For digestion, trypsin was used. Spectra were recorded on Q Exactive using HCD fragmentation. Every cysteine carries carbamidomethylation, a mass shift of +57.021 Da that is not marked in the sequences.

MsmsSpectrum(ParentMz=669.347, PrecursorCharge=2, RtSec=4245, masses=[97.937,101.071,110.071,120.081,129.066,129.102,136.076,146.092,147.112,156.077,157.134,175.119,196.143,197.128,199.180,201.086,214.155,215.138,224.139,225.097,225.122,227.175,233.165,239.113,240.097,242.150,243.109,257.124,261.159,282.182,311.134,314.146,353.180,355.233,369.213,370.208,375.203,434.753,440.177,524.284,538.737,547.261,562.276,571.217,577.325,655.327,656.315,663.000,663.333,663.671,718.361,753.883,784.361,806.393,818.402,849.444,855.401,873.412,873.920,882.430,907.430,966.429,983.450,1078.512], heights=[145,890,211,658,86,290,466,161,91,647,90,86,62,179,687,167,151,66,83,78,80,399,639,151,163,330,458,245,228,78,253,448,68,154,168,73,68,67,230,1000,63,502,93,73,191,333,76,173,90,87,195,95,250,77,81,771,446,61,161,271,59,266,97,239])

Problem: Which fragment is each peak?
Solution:
156.077 → y1+ +H
243.109 → y2+ +S
314.146 → y3+ +A
524.284 → y5+ +PI
655.327 → y6+ +M
784.361 → y7+ +E
855.401 → y8+ +A
983.450 → y9+ +Q
227.175 → b2+ +IL
355.233 → b3+ +Q
225.097 → y2-H2O+
966.429 → y9-NH3+
547.261 → y10-H2O++
199.180 → a2+
282.182 → int PIA
369.213 → int PIAS
370.208 → int LQQ
101.071 → imm(Q)
110.071 → imm(H)

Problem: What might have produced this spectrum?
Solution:
* ILQQAEMPIASH (prob. 0.99)

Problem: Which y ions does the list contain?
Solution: y1, y2, y3, y5, y6, y7, y8 and y9.

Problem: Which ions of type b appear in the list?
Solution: b2 and b3.

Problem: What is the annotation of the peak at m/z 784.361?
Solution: The signal at m/z 784.361 is annotated y7+: the last 7 residues (EMPIASH), charge 1+.